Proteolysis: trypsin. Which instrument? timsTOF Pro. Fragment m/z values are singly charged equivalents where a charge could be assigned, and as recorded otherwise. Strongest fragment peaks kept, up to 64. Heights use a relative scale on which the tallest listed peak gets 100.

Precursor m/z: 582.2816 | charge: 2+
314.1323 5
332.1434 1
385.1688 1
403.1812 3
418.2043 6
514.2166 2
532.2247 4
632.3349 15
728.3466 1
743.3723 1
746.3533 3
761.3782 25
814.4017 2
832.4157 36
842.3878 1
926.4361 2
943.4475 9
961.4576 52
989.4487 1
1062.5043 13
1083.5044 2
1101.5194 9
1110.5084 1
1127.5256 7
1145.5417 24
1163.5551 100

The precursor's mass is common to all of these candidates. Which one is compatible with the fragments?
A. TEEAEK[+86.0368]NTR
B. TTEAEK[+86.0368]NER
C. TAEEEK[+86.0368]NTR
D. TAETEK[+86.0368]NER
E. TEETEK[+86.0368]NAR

B
How many b and y ions does each candidate match? 2 for A, 11 for B, 2 for C, 8 for D and 2 for E.

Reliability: probable, 90%
Peak identities: 314.1323 (b3-H2O), 332.1434 (b3), 385.1688 (b4-H2O), 403.1812 (b4), 418.2043 (y3), 514.2166 (b5-H2O), 532.2247 (b5), 632.3349 (y4), 728.3466 (b6-H2O), 743.3723 (y5-H2O), 746.3533 (b6), 761.3782 (y5), 814.4017 (y6-H2O), 832.4157 (y6), 842.3878 (b7-H2O), 943.4475 (y7-H2O), 961.4576 (y7), 989.4487 (b8), 1062.5043 (y8), 1163.5551 (precursor)